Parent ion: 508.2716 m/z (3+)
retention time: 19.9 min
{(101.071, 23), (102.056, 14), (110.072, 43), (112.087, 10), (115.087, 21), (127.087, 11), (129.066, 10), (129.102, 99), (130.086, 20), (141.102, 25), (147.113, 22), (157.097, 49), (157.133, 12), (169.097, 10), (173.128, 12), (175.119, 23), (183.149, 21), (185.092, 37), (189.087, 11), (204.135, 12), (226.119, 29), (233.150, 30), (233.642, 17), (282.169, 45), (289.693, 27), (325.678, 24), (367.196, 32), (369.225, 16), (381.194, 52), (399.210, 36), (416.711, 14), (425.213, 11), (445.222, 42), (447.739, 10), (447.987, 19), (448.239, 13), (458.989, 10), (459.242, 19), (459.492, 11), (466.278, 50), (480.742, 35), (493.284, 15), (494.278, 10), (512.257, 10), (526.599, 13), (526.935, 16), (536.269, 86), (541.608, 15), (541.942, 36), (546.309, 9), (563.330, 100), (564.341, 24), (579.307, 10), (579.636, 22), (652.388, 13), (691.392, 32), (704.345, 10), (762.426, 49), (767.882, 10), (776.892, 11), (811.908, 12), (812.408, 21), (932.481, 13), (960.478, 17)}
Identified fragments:
m/z 563.330: y5
m/z 536.269: b4
m/z 381.194: b6++
m/z 466.278: y4
m/z 762.426: y8
m/z 282.169: y5++
m/z 110.072: imm H
m/z 445.222: b8++
m/z 399.210: b3
m/z 480.742: b9++
m/z 691.392: y7
m/z 226.119: internal PQ
m/z 141.102: internal AP-CO
m/z 175.119: y1
m/z 101.071: imm Q
m/z 960.478: b9
m/z 233.642: y4++
m/z 369.225: y3
m/z 416.711: b7++
m/z 932.481: a9
m/z 425.213: internal PQAGA
m/z 129.066: internal AG
m/z 494.278: y10++
m/z 169.097: internal AP
m/z 112.087: imm R-NH3
m/z 546.309: y5-NH3
Best match: [+57.0215]-GQRHPQAGAPPPPR, probability 0.65 or GQRH[+57.0215]PQAGAPPPPR, probability 0.05
Positional isomers that this scan does not fully resolve.

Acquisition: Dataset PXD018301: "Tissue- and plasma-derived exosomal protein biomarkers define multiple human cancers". Species listed for the study: Homo sapiens and Mus musculus. Experimental condition: strain: 4T1 (breast cancer cell line); material: exosomes from cell culture supernatant; extract: sequential ultracentrifugation, tryptic digest. Digestion was done with trypsin. The data were collected using HCD fragmentation.